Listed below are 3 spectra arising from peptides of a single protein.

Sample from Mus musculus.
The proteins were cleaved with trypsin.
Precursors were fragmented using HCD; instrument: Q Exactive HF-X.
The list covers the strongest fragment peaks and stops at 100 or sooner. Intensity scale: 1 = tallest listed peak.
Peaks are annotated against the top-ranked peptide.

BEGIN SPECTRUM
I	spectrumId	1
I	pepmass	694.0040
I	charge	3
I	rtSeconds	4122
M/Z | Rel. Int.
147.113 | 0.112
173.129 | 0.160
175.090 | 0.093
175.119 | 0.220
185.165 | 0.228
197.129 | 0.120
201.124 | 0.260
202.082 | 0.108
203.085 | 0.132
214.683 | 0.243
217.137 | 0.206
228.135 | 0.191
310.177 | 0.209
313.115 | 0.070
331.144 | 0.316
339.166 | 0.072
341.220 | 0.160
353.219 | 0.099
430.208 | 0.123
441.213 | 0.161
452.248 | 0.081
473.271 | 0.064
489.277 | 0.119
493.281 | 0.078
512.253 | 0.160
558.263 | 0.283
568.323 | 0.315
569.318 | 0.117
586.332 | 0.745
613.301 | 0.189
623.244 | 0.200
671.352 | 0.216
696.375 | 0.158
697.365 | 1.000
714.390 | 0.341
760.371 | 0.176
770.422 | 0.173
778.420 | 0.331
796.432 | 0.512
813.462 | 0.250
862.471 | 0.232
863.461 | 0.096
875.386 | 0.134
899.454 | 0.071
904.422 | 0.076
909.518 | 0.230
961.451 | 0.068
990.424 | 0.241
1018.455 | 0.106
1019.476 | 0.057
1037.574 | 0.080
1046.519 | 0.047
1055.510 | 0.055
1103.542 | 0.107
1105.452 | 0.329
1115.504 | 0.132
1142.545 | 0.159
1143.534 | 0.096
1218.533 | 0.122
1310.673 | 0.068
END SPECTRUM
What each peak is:
147.113,y1
310.177,y2
441.213,y3
512.253,y4
613.301,y5
760.371,y6
990.424,y8
1105.452,y9
1218.533,y10
473.271,b4
862.471,b7
341.220,b3-NH3
228.135,b4-H2O++
Candidates:
1. KTKDLFELDDDFTAMYK (0.99)

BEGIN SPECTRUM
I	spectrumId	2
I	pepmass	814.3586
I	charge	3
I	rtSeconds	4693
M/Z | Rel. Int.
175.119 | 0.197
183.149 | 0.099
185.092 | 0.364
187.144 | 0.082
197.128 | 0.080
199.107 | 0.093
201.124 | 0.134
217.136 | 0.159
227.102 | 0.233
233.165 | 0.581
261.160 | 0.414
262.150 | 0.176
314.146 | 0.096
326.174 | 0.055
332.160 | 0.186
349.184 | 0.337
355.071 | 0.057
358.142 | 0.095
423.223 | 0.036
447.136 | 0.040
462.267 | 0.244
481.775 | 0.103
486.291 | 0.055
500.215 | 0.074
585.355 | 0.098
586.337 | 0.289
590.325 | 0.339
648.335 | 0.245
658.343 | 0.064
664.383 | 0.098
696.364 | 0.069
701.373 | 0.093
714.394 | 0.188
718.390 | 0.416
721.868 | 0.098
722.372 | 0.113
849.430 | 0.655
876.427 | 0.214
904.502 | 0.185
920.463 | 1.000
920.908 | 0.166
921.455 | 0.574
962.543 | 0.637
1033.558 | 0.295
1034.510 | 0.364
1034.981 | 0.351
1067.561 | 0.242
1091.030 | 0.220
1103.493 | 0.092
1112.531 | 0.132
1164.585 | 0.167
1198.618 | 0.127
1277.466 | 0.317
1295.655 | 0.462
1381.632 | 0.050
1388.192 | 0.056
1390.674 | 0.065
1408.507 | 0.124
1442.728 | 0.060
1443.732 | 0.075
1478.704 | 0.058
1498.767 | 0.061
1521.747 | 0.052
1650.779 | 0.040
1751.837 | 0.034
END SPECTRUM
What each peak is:
175.119,y1
262.150,y2
349.184,y3
462.267,y4
590.325,y5
718.390,y6
849.430,y7
920.463,y8
1033.558,y9
1164.585,y10
1390.674,y12
314.146,b4
500.215,b6
1277.466,b13
1408.507,b14
332.160,y3-NH3
358.142,internal PEM
Candidates:
1. GAQGGESMMDSPEMIAMQQLSSR (0.99)

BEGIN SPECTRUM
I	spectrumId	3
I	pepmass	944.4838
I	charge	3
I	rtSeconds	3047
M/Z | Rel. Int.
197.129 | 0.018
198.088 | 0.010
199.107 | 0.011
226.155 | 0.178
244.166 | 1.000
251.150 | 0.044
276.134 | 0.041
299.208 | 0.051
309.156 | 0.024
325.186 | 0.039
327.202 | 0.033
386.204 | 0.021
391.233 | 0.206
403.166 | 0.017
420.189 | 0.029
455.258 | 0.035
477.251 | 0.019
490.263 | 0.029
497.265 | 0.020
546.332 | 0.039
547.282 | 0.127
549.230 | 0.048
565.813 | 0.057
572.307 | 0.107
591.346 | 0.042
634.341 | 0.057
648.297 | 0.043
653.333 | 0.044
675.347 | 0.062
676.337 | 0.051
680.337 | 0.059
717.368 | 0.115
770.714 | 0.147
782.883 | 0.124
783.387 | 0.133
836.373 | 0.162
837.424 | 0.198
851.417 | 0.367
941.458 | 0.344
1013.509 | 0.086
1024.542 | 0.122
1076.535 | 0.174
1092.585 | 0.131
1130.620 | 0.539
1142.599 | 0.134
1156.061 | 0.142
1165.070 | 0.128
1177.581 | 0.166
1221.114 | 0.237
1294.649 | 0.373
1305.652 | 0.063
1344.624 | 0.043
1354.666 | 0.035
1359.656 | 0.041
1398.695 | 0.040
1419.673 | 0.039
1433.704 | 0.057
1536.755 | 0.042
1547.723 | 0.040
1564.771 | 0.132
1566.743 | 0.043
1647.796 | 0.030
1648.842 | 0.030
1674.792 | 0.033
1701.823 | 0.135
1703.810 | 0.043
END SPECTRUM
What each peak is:
244.166,y2
391.233,y3
591.346,y5
1130.620,y10
565.813,y10++
634.341,y11++
1092.585,y19++
420.189,b4
549.230,b5
648.297,b6
941.458,b8
1305.652,b12
653.333,b12++
1433.704,b13
717.368,b13++
1564.771,b14
782.883,b14++
1701.823,b15
851.417,b15++
1013.509,b18++
1221.114,b22++
1294.649,b23++
226.155,y2-H2O
403.166,b4-NH3
1547.723,b14-NH3
1156.061,b21-NH3++
197.129,internal PV
276.134,internal FQ
325.186,internal PVQ
783.387,b14++ isotope
Candidates:
1. GSFQEVHRPPGLQMHPVQSQSLFPK (0.99)

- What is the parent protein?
  Chromatin remodeling regulator CECR2 (Cecr2, E9Q2Z1).

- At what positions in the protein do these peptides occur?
  KTKDLFELDDDFTAMYK (409-425), GAQGGESMMDSPEMIAMQQLSSR (861-883), GSFQEVHRPPGLQMHPVQSQSLFPK (1405-1429).

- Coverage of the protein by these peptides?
  65 of 1453 residues covered (4%).